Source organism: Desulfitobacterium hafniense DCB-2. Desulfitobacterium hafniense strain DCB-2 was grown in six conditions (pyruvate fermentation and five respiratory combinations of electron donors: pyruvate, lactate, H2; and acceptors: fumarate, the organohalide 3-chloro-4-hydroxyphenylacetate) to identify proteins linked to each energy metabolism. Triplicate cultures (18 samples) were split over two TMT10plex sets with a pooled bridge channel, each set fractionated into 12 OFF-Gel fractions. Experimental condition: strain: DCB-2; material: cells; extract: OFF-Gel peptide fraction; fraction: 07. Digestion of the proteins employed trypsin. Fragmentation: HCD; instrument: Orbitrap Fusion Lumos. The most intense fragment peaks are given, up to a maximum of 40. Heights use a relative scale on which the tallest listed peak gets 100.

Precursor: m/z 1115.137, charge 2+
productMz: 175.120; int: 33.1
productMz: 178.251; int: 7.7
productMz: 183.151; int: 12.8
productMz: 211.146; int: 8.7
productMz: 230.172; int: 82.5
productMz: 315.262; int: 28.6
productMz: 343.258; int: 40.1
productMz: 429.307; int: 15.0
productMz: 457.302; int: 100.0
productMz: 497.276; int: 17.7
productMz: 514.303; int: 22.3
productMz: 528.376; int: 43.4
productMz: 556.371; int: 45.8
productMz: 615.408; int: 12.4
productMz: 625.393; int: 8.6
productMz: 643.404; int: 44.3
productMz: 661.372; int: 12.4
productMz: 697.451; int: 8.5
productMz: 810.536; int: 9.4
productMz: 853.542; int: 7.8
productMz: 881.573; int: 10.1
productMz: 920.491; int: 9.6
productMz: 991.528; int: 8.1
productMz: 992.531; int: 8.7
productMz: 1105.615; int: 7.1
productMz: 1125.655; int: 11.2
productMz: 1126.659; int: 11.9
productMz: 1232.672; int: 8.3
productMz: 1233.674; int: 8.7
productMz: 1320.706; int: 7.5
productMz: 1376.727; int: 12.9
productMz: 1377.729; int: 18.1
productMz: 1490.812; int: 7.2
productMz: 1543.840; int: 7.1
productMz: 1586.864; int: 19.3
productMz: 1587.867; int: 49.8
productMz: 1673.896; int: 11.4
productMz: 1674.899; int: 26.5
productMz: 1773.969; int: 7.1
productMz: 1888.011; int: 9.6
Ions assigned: 175.120: y1 | 514.303: y4 | 661.372: y5 | 920.491: y8 | 991.528: y9 | 1232.672: y12 | 1376.727: y14 | 1586.864: y16 | 1673.896: y17 | 343.258: b1 | 457.302: b2 | 556.371: b3 | 643.404: b4 | 853.542: b6 | 1125.655: b10 | 497.276: y4-NH3 | 625.393: b4-H2O | 315.262: a1 | 429.307: a2 | 528.376: a3 | 615.408: a4 | 183.151: internal-PL-CO | 211.146: internal-PL | 230.172: tag ion | 992.531: y9 M+1 | 1126.659: b10 M+1 | 1233.674: y12 M+1 | 1377.729: y14 M+1
Match: (tmt)-LNVSPLGSGALAGTTFPLER (99%)
Modified residues: a TMT 6/10/11-plex tag on the N-terminus | Formula: C97[13C]4H166N25[15N]O30 | Calculated mass: 2228.2368 Da | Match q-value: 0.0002 | Species: Desulfitobacterium hafniense | Observed mass: 2228.259 Da | Residues the ladder does not order: P5-L6, G7-S8, G9-A10, G13-T15, P17-E19